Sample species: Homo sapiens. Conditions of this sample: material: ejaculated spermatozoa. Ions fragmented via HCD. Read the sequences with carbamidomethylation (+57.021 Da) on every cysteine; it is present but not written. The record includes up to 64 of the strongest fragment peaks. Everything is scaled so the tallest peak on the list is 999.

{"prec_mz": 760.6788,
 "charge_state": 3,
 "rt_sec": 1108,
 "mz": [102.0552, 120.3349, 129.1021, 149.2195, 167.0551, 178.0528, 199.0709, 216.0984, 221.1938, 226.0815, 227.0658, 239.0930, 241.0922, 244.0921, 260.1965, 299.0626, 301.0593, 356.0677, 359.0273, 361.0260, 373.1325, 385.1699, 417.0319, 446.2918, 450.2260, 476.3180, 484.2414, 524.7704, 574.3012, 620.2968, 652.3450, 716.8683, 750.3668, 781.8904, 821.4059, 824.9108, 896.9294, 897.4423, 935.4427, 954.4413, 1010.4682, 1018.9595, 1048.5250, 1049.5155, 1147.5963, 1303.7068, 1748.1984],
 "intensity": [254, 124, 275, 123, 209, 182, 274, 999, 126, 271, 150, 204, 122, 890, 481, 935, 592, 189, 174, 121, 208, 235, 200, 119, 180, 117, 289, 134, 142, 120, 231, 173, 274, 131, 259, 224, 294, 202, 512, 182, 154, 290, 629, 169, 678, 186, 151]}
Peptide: NEEDGSSEEGVVINAGKDSTSR
Reliability: near certain, 99%
Other possibilities: nothing close
PTMs: none | Source protein: Protein MENT (MENT, Q9BUN1) | Organism: Homo sapiens | Observed mass: 2279.015 Da | Residues whose order the peaks leave open: N1-E2, G5-S6, S7-E8, G10-V11, G16-D18, S19-R22
Peak assignments:
ion	m/z
immonium E	102.0552
a2	216.0984
b2-H2O	226.0815
b2-NH3	227.0658
b2	244.0921
b3	373.1325
y4	450.2260
y10++	524.7704
y11++	574.3012
y13++	652.3450
y14++	716.8683
y7	750.3668
y8	821.4059
y16++	824.9108
y18++	896.9294
y9	935.4427
y19++	954.4413
y20++	1018.9595
y10	1048.5250
y11	1147.5963